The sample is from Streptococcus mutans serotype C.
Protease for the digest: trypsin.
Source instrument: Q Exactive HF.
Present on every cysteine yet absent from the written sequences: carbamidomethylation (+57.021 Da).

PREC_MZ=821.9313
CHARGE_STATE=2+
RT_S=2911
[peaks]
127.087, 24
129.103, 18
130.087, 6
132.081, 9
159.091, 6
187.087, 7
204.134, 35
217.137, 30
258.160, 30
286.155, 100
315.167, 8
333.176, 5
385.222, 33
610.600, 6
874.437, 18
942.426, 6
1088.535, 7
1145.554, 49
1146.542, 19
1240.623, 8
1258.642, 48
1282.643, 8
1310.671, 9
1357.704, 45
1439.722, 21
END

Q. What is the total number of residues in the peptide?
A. 15 residues.

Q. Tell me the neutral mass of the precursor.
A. The expression (m/z − 1.00728) × 2 evaluates to 1641.848 Da.

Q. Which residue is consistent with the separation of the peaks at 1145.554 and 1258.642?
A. Spacing 113.088 -> leucine or isoleucine (L/I), residue mass 113.084.

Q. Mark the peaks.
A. 204.134 y(2) +GK, 333.176 y(3) +E, 874.437 y(8), 1088.535 y(10) +VD, 1145.554 y(11) +G, 1258.642 y(12) +I, 1357.704 y(13) +V, 286.155 b(2) +VW, 385.222 b(3) +V, 1310.671 b(12), 1439.722 b(13) +E, 129.103 y(1)-H2O, 130.087 y(1)-NH3, 315.167 y(3)-H2O, 1240.623 y(12)-H2O, 258.160 a(2), 159.091 W immonium

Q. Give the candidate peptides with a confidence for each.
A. VWVIGVDRDQAAEGK (high)

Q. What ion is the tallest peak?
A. That peak, m/z 286.155, is b(2): the first 2 residues (VW), charge 1+.

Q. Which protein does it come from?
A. BMP family protein (lpp, Q4U3W7), residues 252 to 266.

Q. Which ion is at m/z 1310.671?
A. m/z 1310.671 is due to b(12), that is, the first 12 residues (VWVIGVDRDQAA), charge 1+.

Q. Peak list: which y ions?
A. y2, y3, y8, y10, y11, y12 and y13.